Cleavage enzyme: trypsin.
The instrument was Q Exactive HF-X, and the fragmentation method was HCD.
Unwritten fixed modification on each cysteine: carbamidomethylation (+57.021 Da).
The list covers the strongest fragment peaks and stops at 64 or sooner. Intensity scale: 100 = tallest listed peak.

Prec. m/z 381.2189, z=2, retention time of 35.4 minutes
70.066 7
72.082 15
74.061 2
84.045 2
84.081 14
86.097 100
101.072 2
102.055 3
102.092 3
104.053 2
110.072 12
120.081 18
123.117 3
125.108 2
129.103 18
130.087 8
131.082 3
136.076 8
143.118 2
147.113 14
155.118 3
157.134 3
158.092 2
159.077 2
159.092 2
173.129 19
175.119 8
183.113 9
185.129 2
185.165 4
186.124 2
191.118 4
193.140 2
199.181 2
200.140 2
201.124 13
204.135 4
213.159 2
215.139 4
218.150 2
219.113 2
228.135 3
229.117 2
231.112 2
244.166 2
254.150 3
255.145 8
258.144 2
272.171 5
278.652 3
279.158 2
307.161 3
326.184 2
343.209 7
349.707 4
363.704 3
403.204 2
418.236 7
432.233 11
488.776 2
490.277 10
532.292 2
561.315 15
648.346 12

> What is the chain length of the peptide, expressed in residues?
The peptide has 7 residues.

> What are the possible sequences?
LSAFAPR
P(correct): 99%
Lower-ranked matches: n/a

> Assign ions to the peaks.
* 70.07 = P immonium
* 86.10 = L/I immonium
* 120.08 = F immonium
* 131.08 = int. SA-CO
* 158.09 = y1-NH3
* 159.08 = int. SA
* 173.13 = a2
* 175.12 = y1
* 183.11 = b2-H2O
* 191.12 = int. AF-CO
* 201.12 = b2
* 219.11 = int. AF
* 244.17 = a3
* 254.15 = b3-H2O
* 255.15 = y2-NH3
* 272.17 = y2
* 326.18 = y3-NH3
* 343.21 = y3
* 490.28 = y4
* 561.32 = y5
* 648.35 = y6

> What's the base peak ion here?
The signal at m/z 86.097 corresponds to L/I immonium, namely the immonium ion of leucine or isoleucine.